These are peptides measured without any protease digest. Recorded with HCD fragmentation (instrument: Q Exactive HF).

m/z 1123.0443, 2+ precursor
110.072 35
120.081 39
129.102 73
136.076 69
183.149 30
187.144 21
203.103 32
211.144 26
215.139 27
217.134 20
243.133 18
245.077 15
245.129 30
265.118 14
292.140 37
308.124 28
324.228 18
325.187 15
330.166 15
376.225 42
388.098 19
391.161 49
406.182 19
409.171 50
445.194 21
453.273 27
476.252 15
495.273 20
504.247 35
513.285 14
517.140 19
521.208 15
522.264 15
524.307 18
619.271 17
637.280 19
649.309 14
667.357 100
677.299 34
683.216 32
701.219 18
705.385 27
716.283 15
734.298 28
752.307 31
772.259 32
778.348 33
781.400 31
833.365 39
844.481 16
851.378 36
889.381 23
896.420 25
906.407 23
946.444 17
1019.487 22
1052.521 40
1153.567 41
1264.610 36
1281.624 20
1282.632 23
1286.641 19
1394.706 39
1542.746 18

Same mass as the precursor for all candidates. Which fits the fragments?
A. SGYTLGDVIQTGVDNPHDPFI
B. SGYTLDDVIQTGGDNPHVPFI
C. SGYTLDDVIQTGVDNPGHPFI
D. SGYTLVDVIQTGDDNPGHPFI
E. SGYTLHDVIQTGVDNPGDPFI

Best fit: C

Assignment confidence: secure
What each peak is:
ion	m/z
y3+	376.225
y4+	513.285
y6+	667.357
y7+	781.400
y8+	896.420
y10+	1052.521
y11+	1153.567
y12+	1281.624
y13+	1394.706
b3+	308.124
b4+	409.171
b5+	522.264
b6+	637.280
b7+	752.307
b8+	851.378
y4-H2O+	495.273
y12-NH3+	1264.610
b4-H2O+	391.161
b5-H2O+	504.247
b6-H2O+	619.271
b7-H2O+	734.298
b8-H2O+	833.365
b9-H2O+	946.444
internal-TL-CO	187.144
internal-TL	215.139
internal-PF-CO	217.134
internal-PF	245.129
internal-YT	265.118
internal-PGH	292.140
internal-TLD	330.166
internal-NPGH	406.182
internal-TLDD	445.194
imm H	110.072
imm F	120.081
imm Y	136.076
y12+ 13C	1282.632